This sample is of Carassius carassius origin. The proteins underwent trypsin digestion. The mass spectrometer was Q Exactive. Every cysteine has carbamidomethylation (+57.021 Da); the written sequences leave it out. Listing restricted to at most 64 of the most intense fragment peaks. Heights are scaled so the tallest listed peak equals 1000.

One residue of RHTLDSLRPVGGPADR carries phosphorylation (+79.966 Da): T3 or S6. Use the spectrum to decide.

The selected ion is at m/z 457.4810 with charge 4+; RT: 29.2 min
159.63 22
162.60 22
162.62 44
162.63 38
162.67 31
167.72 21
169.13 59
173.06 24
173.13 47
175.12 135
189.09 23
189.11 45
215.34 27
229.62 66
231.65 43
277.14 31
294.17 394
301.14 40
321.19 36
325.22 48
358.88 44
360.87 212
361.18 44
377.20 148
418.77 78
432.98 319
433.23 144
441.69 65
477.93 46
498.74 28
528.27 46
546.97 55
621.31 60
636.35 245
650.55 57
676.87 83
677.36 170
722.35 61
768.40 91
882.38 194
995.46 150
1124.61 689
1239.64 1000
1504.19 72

The site that agrees with y13^2 at 676.87, y11 at 1124.61 and y12 at 1239.64 is T3 and not S6. The modification is assigned to T3: RHT[Phospho]LDSLRPVGGPADR.

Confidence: 98%
Interpreted peaks:
y1	175.12
b3-H3PO4^2	189.11
y4^2	229.62
b2-NH3	277.14
b2	294.17
y3	361.18
b3-H3PO4	377.20
prec-H3PO4^4	432.98
prec-H3PO4^4 13C	433.23
b12-H3PO4^2	636.35
y13^2	676.87
y8	768.40
y11	1124.61
y12	1239.64